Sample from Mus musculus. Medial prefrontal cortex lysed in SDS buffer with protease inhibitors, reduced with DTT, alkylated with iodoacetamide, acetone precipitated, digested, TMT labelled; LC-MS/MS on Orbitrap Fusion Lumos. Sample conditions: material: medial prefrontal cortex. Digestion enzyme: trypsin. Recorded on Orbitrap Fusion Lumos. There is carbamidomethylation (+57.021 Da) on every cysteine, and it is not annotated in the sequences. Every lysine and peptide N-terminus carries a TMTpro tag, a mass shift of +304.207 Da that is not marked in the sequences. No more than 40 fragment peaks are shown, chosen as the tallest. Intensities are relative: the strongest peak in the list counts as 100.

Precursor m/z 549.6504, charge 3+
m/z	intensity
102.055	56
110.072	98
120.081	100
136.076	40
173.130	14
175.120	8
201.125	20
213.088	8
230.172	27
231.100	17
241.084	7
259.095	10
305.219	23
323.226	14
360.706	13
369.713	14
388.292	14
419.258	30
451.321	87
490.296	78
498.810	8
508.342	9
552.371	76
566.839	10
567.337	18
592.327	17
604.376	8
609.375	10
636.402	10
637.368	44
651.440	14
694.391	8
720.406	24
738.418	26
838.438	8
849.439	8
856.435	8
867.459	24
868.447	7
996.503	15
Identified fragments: 451.321 y1, 552.371 y2, 651.440 y3, 419.258 b1, 490.296 b2, 637.368 b3, 738.418 b4, 867.459 b5, 996.503 b6, 720.406 b4-H2O, 609.375 a3, 173.130 internal-VT-CO, 201.125 internal-VT, 213.088 internal-TE-H2O, 231.100 internal-TE, 241.084 internal-EE-H2O, 259.095 internal-EE, 102.055 imm E, 120.081 imm F, 305.219 tag ion
Best hit: NAFTEEVTK
Probability: 99%
Next best: none in contention
Modifications: only the fixed ones; Elemental formula: C61[13C]14H121N13[15N]4O23; Theoretical neutral mass: 1645.9172 Da; Precursor mass error: +7.4 ppm; Share of listed intensity explained: 66%; Cleavages seen: 8 of 8; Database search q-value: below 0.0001; Protein match: Dehydrogenase/reductase SDR family member 7 (Dhrs7, Q9CXR1)